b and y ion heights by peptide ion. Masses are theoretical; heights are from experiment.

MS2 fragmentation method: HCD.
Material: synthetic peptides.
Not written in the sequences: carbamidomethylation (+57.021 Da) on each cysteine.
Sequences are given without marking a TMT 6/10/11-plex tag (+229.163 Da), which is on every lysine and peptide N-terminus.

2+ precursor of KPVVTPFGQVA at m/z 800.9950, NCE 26
317.1819; 1% [y3]
492.3363; 8% [b5^2]
587.4281; 14% [b1]
614.3969; 12% [b7^2]
618.3246; 17% [y6]
642.9077; 10% [b8^2]
706.9370; 100% [b9^2]
719.3723; 7% [y7]
756.4711; 89% [b10^2]
783.5493; 4% [b3]
882.6177; 13% [b4]
983.6653; 30% [b5]
1014.5618; 6% [y10]
1227.7865; 5% [b7]
1284.8080; 5% [b8]
1412.8666; 3% [b9]

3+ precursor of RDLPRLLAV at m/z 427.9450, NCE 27
118.0863; 24% [y1]
189.1234; 18% [y2]
193.6393; 7% [b1^2]
251.1528; 100% [b2^2]
307.6948; 9% [b3^2]
434.2717; 4% [b5^2]
490.8138; 2% [b6^2]
501.2982; 1% [b2]
547.3558; 9% [b7^2]
582.8744; 20% [b8^2]
668.4454; 8% [y6]
781.5294; 15% [y7]

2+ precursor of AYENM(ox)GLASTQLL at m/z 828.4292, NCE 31
132.1019; 10% [y1]
245.1860; 21% [y2]
301.2073; 6% [b1]
373.2445; 7% [y3]
464.2707; 9% [b2]
474.2922; 4% [y4]
593.3132; 18% [b3]
707.3562; 27% [b4]
854.3916; 21% [b5]
911.4130; 100% [b6]
1024.4971; 70% [b7]
1095.5342; 72% [b8]
1182.5663; 22% [b9]
1283.6139; 9% [b10]
1411.6725; 9% [b11]

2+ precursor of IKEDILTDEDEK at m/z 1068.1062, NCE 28
343.2543; 12% [b1]
376.2757; 39% [y1]
505.3183; 100% [y2]
620.3453; 16% [y3]
693.9159; 5% [b8^2]
700.5121; 12% [b2]
749.3879; 56% [y4]
815.9506; 7% [b10^2]
829.5547; 14% [b3]
864.4148; 7% [y5]
880.4719; 8% [b11^2]
896.9827; 16% [y11^2]
944.5817; 49% [b4]
965.4625; 11% [y6]
1057.6658; 9% [b5]
1078.5465; 12% [y7]
1170.7499; 8% [b6]
1191.6306; 31% [y8]
1306.6576; 7% [y9]
1386.8245; 21% [b8]
1435.7002; 3% [y10]
1515.8671; 4% [b9]
1630.8940; 19% [b10]